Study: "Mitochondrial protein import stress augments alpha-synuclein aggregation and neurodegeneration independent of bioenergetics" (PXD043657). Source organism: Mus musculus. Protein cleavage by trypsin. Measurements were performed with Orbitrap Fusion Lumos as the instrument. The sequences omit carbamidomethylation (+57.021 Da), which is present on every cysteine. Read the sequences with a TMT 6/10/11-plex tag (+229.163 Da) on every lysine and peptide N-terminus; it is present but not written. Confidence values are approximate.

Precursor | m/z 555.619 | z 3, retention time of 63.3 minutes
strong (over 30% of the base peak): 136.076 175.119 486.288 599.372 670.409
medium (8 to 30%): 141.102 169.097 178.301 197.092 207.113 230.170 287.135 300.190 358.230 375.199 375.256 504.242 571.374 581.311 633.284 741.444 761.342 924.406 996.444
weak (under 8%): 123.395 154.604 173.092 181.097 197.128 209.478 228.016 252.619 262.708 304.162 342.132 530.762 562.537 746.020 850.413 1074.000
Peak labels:
ion	m/z
imm Y	136.076
y1+	175.119
intact tag	230.170
y2-NH3+	287.135
y2+	304.162
b1+	358.230
y3+	375.199
b2+	486.288
y4+	504.242
a3+	571.374
b3+	599.372
y5+	633.284
b4+	670.409
b5+	741.444
y6+	761.342
y7+	924.406
ID: QQLAAYQEEAER
Conf.: confident, 99%
Calculated mass: 1663.8369 Da; Backbone bonds with an ion: 11 of 11; Protein match: Homer protein homolog 1 (Homer1, Q9Z2Y3); Organism: Mus musculus; Observed mass: 1663.835 Da